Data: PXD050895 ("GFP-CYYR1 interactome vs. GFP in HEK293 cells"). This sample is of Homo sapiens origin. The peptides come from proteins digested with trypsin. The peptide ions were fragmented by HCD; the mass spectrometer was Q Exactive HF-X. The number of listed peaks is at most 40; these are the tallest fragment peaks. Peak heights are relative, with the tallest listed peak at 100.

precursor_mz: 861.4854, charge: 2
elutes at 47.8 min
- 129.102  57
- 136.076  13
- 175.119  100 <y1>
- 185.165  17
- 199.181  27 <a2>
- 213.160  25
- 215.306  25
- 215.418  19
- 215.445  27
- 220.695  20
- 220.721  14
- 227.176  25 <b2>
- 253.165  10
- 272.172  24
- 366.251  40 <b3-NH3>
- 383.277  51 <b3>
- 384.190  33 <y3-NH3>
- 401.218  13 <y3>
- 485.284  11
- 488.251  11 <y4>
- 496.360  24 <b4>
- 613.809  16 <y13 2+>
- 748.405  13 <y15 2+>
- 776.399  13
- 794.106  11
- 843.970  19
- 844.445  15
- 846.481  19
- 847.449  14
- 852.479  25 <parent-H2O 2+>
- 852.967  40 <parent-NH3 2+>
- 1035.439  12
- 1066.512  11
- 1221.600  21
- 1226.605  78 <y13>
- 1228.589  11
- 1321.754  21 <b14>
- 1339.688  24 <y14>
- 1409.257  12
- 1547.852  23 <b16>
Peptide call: LLRLPGSGAVQAASPER (prob. 90%)
Chemical formula: C74H128N24O23
Bonds covered: 6 of 16
Species: Homo sapiens
Precursor neutral mass: 1720.956 Da
Residues whose order the peaks leave open: P5-A13, P15-E16